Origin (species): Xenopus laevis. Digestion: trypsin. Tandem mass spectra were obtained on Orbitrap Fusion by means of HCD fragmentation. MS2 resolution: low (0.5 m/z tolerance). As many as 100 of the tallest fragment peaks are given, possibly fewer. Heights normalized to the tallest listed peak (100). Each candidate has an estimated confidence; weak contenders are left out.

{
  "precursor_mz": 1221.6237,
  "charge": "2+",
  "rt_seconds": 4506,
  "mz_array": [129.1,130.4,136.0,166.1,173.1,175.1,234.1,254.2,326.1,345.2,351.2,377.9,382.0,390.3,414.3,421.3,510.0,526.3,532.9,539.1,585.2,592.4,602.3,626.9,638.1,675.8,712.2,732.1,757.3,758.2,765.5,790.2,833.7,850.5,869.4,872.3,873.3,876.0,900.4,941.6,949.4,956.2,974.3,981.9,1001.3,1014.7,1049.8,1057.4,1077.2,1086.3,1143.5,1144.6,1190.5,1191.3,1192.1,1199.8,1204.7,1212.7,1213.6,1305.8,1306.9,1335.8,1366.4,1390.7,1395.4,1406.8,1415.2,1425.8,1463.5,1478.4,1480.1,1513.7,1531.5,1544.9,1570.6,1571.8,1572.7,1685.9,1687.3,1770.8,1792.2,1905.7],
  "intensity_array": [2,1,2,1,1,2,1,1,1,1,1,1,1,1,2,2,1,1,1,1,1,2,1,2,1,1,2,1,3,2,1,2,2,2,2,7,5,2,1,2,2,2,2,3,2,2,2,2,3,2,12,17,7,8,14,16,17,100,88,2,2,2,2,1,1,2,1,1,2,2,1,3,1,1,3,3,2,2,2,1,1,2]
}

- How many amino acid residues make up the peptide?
  21 residues long.

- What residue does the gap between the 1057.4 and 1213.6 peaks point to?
  The gap amounts to 156.2; the matching residue is arginine (R) at residue mass 156.1.

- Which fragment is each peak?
  1057.4 -> y9, 1213.6 -> y10, 1570.6 -> y13, 1685.9 -> y14, 1143.5 -> y20^2, 414.3 -> b4, 757.3 -> b7, 872.3 -> b8, 1001.3 -> b9, 1086.3 -> b19^2, 129.1 -> a1, 1212.7 -> precursor-18^2, 1571.8 -> y13 M+1

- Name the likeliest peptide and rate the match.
  RAGELTEDEVERVVTIMQNPR
Match confidence: confident

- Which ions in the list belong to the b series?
  b4, b7, b8, b9 and b19.

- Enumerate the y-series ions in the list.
  y9, y10, y13, y14 and y20.